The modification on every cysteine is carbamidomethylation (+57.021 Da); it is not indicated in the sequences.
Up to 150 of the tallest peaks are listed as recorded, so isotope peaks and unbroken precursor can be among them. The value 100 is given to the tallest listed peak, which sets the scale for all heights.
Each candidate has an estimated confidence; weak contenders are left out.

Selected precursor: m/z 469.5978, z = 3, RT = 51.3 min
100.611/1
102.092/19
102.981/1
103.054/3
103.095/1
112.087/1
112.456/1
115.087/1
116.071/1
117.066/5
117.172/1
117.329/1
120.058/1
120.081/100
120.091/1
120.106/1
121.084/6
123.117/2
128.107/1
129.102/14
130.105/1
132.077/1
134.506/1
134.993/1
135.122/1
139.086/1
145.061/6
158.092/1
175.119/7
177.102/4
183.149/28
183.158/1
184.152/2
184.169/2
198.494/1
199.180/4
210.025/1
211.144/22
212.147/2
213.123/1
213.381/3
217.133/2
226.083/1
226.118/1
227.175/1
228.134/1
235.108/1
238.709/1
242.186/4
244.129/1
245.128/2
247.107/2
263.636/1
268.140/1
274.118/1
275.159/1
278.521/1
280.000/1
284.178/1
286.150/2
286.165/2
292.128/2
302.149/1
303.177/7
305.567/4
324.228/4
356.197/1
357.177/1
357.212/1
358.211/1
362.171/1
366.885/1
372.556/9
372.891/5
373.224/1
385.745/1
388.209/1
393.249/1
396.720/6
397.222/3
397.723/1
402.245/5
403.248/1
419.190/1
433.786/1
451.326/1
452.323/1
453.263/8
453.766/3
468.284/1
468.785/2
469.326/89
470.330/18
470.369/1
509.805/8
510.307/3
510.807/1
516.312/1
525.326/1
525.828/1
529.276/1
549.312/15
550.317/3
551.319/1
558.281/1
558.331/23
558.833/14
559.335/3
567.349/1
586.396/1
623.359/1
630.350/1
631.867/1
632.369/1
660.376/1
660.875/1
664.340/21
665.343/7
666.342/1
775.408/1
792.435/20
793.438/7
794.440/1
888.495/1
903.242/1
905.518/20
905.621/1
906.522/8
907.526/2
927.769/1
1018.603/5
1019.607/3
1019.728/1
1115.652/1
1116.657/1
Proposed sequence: SGFPLLKDFVQR [very strong]
Mods: none
Precursor error: -0.2 ppm
Share of listed intensity explained: 69%
Backbone bonds with an ion: 11 of 11
Protein's organism: Mus musculus
Measured neutral mass: 1405.772 Da
Peak annotations:
ion	m/z
immonium R-NH3	112.087
a2+	117.066
immonium F	120.081
immonium F isotope	121.084
b2+	145.061
y1-NH3+	158.092
y1+	175.119
int(PL-CO)	183.149
int(PL-CO) isotope	184.152
int(LL-CO)	199.180
int(PL)	211.144
int(PL) isotope	212.147
int(FP-CO)	217.133
int(LL)	227.175
int(VQ)	228.134
int(LK)	242.186
int(KD)	244.129
int(FP)	245.128
b3-H2O+	274.118
y4++	275.159
y2-NH3+	286.150
b3+	292.128
int(GFP)	302.149
y2+	303.177
int(PLL)	324.228
int(LKD)	357.212
int(FPL)	358.211
int(DFV)	362.171
y9+++	372.556
y9+++ isotope	372.891
y9+++ 2nd isotope	373.224
y6-NH3++	388.209
y6++	396.720
y6++ isotope	397.222
y6++ 2nd isotope	397.723
y3+	402.245
y3+ isotope	403.248
int(PLLK)	452.323
y7++	453.263
y7++ isotope	453.766
y8++	509.805
y8++ isotope	510.307
y8++ 2nd isotope	510.807
y4+	549.312
y4+ isotope	550.317
y4+ 2nd isotope	551.319
y9++	558.331
y9++ isotope	558.833
y9++ 2nd isotope	559.335
int(PLLKD)	567.349
y10++	631.867
y10++ isotope	632.369
y11++	660.376
y11++ isotope	660.875
y5+	664.340
y5+ isotope	665.343
y5+ 2nd isotope	666.342
y6-NH3+	775.408
y6+	792.435
y6+ isotope	793.438
y6+ 2nd isotope	794.440
y7-NH3+	888.495
y7+	905.518
y7+ isotope	906.522
y7+ 2nd isotope	907.526
y8+	1018.603
y8+ isotope	1019.607
y9+	1115.652
y9+ isotope	1116.657

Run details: The sample was prepared from Mus musculus. Sample details: treatment: pulsed SILAC heavy lysine diet. Enzymatic digestion was performed using trypsin. Peptides were fragmented with HCD.